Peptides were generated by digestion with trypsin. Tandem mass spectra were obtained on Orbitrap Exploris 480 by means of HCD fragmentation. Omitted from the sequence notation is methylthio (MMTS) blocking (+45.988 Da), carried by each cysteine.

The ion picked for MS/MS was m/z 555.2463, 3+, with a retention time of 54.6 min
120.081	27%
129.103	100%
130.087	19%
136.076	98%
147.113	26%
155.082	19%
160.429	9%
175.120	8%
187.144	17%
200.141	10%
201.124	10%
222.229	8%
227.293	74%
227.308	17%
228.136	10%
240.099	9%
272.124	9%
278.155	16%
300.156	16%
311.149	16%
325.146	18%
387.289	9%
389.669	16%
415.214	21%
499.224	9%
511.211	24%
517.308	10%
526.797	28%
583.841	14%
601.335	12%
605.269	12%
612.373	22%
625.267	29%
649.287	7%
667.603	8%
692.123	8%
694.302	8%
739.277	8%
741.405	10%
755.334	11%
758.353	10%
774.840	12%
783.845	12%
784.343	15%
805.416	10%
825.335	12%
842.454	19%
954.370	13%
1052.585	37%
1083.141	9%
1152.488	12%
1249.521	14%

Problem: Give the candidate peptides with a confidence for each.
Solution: PGYHGHEQDIDHMK
P(correct): 0.99

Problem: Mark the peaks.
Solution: 147.113 -> y_1, 278.155 -> y_2, 415.214 -> y_3, 758.353 -> y_6, 605.269 -> y_10++, 755.334 -> y_12++, 783.845 -> y_13++, 155.082 -> b_2, 649.287 -> b_6, 325.146 -> b_6++, 389.669 -> b_7++, 511.211 -> b_9++, 1249.521 -> b_11, 625.267 -> b_11++, 129.103 -> y_1-H2O, 130.087 -> y_1-NH3, 499.224 -> y_8-H2O++, 774.840 -> y_13-H2O++, 136.076 -> immonium Y, 784.343 -> y_13++ isotope

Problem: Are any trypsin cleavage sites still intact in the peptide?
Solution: No site was missed.

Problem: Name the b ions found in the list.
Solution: b2, b6, b7, b9 and b11.

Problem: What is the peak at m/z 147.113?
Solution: The peak at m/z 147.113 is y_1: the last residue (K), charge 1+.